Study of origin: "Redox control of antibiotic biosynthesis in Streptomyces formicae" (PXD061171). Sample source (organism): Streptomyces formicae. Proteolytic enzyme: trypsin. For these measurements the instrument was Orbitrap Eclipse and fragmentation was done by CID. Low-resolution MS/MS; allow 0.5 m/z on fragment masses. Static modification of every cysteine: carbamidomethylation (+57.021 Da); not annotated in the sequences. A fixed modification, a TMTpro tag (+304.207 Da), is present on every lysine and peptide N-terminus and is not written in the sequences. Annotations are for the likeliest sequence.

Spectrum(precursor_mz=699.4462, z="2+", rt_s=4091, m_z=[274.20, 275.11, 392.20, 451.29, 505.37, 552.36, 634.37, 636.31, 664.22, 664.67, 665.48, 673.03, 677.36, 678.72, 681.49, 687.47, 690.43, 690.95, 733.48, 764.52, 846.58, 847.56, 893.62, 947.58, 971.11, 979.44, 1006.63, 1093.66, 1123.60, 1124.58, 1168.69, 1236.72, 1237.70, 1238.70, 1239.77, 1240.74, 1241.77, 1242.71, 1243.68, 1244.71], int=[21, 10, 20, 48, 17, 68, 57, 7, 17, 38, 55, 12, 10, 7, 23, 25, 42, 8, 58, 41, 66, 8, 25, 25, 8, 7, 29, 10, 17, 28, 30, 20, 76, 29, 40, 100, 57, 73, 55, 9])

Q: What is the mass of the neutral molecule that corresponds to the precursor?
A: (m/z − 1.00728) × 2 = 1396.878 Da.

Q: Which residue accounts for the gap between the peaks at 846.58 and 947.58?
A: They sit 101.00 apart, and that matches threonine (T) (residue mass 101.05).

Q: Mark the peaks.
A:
* 392.20 = b1
* 451.29 = y1
* 505.37 = b2
* 552.36 = y2
* 634.37 = b3
* 665.48 = y3
* 690.43 = p-H2O 2+
* 733.48 = b4
* 764.52 = y4
* 846.58 = b5
* 847.56 = b5 13C
* 893.62 = y5
* 947.58 = b6
* 1006.63 = y6

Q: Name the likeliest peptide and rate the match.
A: SLEVITK
Estimated probability: 0.99

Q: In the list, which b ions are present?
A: b1, b2, b3, b4, b5 and b6.